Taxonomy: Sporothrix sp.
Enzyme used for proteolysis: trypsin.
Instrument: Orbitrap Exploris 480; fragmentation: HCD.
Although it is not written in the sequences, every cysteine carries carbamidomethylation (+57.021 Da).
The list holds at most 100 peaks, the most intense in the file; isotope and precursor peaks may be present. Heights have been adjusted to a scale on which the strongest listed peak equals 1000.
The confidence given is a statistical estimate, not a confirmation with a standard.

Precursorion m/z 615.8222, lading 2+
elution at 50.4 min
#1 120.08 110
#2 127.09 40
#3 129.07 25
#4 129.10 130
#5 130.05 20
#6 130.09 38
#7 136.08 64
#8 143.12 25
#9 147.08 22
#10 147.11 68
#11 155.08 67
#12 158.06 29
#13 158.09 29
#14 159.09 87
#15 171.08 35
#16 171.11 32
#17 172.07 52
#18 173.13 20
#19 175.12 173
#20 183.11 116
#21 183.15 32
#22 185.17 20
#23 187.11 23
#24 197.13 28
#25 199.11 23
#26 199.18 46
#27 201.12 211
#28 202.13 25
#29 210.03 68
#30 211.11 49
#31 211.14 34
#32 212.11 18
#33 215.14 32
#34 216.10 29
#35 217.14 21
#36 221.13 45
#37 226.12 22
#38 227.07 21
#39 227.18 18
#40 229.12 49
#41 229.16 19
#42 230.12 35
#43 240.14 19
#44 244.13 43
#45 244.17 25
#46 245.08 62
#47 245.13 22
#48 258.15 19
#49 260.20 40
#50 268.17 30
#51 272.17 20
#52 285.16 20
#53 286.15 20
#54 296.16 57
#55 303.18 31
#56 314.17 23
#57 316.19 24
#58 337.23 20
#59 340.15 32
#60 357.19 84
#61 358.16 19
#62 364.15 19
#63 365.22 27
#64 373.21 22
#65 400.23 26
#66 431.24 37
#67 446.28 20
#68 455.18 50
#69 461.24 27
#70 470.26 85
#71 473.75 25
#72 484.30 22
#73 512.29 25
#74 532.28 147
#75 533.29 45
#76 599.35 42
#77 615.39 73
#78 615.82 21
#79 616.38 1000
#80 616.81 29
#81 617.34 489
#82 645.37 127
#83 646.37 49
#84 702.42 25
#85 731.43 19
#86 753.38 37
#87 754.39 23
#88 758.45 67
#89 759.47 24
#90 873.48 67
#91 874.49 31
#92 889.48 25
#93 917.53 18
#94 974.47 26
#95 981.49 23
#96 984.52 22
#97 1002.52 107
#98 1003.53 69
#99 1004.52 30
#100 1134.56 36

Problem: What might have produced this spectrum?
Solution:
#1 EVEDLLTQQR (confidence 99%)

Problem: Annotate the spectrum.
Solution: 175.12 y1+ | 303.18 y2+ | 431.24 y3+ | 532.28 y4+ | 645.37 y5+ | 758.45 y6+ | 873.48 y7+ | 1002.52 y8+ | 229.12 b2+ | 358.16 b3+ | 158.09 y1-NH3+ | 286.15 y2-NH3+ | 984.52 y8-H2O+ | 211.11 b2-H2O+ | 340.15 b3-H2O+ | 455.18 b4-H2O+ | 201.12 a2+ | 615.82 precursor++ | 202.13 a2+ isotope | 533.29 y4+ isotope | 646.37 y5+ isotope | 874.49 y7+ isotope | 1003.53 y8+ isotope | 1004.52 y8+ 2nd isotope

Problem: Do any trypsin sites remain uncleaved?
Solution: Missed sites: 0.

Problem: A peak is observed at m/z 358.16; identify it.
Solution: That's b3+ at m/z 358.16, in other words the first 3 residues (EVE), charge 1+.

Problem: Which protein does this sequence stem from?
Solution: Signal recognition particle 54 kDa protein (SRP54, A0ABP0B2Z4, Sporothrix eucalyptigena), residues 412 to 421 (not unique: other genes encoding it, 1).